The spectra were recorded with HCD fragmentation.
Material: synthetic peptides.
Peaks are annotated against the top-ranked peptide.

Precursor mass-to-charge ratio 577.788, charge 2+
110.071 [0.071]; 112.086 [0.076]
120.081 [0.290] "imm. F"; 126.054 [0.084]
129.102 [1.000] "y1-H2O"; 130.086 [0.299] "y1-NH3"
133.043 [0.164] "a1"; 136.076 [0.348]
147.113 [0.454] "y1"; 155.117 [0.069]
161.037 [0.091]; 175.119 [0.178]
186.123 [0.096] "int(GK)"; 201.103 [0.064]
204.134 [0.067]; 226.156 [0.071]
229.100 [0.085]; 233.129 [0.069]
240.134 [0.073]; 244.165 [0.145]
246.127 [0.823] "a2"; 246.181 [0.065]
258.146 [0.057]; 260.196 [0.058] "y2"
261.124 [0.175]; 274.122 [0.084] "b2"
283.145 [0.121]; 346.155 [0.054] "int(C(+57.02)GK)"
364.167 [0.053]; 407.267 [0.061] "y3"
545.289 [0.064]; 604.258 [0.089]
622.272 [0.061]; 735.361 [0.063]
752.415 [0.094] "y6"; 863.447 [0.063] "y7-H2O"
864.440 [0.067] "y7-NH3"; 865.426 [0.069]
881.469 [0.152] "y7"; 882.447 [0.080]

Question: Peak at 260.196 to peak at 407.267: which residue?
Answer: A residue mass of 147.068, that of phenylalanine (F), matches the observed gap of 147.071.

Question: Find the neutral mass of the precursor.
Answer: The neutral mass is 1153.561 Da, from (m/z − 1.00728) × 2.

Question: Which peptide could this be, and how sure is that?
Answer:
1. C(+57.02)IEC(+57.02)GKFLK [near certain]